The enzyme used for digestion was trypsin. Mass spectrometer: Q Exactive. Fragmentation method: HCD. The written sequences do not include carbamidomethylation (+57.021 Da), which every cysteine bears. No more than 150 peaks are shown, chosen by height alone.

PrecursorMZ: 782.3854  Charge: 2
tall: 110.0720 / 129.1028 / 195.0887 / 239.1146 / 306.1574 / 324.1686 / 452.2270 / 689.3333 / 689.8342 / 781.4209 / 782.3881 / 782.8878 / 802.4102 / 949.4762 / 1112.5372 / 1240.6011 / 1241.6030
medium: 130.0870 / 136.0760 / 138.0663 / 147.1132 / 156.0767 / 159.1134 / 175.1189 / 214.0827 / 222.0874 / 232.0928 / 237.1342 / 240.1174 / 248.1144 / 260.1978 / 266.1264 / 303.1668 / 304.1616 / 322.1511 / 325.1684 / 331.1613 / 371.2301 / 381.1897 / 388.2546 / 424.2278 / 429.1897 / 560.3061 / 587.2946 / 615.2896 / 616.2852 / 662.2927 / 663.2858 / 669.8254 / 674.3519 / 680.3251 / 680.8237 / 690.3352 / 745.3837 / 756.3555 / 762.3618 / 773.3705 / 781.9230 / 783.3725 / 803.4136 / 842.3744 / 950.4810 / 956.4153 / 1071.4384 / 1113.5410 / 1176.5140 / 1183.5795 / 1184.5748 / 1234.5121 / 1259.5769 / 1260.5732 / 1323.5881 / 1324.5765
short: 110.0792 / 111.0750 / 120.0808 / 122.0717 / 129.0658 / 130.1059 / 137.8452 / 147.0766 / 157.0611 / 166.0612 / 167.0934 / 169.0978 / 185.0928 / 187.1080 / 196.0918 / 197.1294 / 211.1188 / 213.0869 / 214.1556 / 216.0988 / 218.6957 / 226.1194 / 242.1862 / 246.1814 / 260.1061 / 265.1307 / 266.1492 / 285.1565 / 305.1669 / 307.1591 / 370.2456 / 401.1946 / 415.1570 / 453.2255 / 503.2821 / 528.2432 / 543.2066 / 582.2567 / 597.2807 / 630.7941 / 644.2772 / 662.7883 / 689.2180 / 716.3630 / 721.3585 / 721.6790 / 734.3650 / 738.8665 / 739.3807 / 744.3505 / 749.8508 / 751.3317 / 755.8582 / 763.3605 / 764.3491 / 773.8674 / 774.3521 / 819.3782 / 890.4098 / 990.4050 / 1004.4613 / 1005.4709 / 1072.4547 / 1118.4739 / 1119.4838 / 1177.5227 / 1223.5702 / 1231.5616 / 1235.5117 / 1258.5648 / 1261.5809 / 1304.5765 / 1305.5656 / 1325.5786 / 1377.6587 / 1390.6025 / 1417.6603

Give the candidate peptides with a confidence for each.
SVHGAYFGANGDQLK
Conf.: almost certain

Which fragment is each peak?
y1 147.1132, y2 260.1978, y3 388.2546, y4 503.2821, y5 560.3061, y6 674.3519, y7 745.3837, y8 802.4102, y9 949.4762, y10 1112.5372, y11 1183.5795, y12 1240.6011, y13 1377.6587, y13^2 689.3333, y14^2 738.8665, b2 187.1080, b3 324.1686, b4 381.1897, b5 452.2270, b6 615.2896, b7 762.3618, b8 819.3782, b9 890.4098, b10 1004.4613, b12 1176.5140, b13 1304.5765, b14 1417.6603, y1-H2O 129.1028, y1-NH3 130.0870, y2-H2O 242.1862, y3-H2O 370.2456, y3-NH3 371.2301, y12-NH3 1223.5702, y13-H2O^2 680.3251, y13-NH3^2 680.8237, b2-H2O 169.0978, b3-H2O 306.1574, b6-H2O 597.2807, b7-H2O 744.3505, b8-H2O^2 401.1946, b13-NH3^2 644.2772, a2 159.1134, a6 587.2946, a7 734.3650, precursor-H2O^2 773.3705, precursor^2 782.3881, int. GA 129.0658, int. HG-CO 167.0934, int. HG 195.0887, int. VH 237.1342, int. HGA 266.1264, int. NGDQ 415.1570, int. HGAY 429.1897, immonium H 110.0720, immonium F 120.0808, immonium Y 136.0760, immonium H 13C 111.0750, y1-H2O 13C 130.1059, int. HG 13C 196.0918, b3-H2O 13C 307.1591, b3 13C 325.1684, y13^2 13C 689.8342, y13^2 13C2 690.3352, b7 13C 763.3605, precursor-H2O^2 13C 773.8674, precursor^2 13C 782.8878, y8 13C 803.4136, y9 13C 950.4810, b10 13C 1005.4709, y10 13C 1113.5410, b12 13C 1177.5227, y11 13C 1184.5748, y12 13C 1241.6030